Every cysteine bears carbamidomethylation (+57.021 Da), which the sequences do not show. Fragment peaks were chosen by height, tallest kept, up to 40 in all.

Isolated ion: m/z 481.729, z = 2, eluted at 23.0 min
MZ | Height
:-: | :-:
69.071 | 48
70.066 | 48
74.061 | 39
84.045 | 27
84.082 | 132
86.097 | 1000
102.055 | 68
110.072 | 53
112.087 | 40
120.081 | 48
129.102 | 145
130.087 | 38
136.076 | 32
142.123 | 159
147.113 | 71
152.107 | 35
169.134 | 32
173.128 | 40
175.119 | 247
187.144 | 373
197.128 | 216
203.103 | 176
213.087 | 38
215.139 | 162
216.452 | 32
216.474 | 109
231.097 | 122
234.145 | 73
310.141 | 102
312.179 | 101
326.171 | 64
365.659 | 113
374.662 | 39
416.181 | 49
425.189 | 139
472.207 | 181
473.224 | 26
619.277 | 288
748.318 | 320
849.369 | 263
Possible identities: {"ITEFCHR": "99%"}
Mods: only the fixed ones; Elemental formula: C41H63N13O12S; Calculated mass: 961.4440 Da; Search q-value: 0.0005; Source protein: Protein disulfide-isomerase (P4hb, P09103); Residues: 341-347; Precursor neutral mass: 961.443 Da; Order not shown by the fragments: none
Peak assignments: 74.061 imm. T, 84.045 imm. E-H2O, 86.097 imm. L/I, 102.055 imm. E, 110.072 imm. H, 112.087 imm. R-NH3, 120.081 imm. F, 175.119 y1, 187.144 a2, 197.128 b2-H2O, 203.103 internal TE-CO, 213.087 internal TE-H2O, 215.139 b2, 231.097 internal TE, 310.141 y4++, 312.179 y2, 326.171 b3-H2O, 365.659 y5-H2O++, 374.662 y5++, 416.181 y6-H2O++, 425.189 y6++, 472.207 y3, 473.224 p-NH3++, 619.277 y4, 748.318 y5, 849.369 y6

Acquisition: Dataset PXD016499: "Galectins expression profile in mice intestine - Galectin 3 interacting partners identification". The sample was obtained from Mus musculus. Recorded for this sample: strain: C57BL/6; material: jejunum enterocytes. Digestion protease: trypsin. Fragmentation mode: HCD.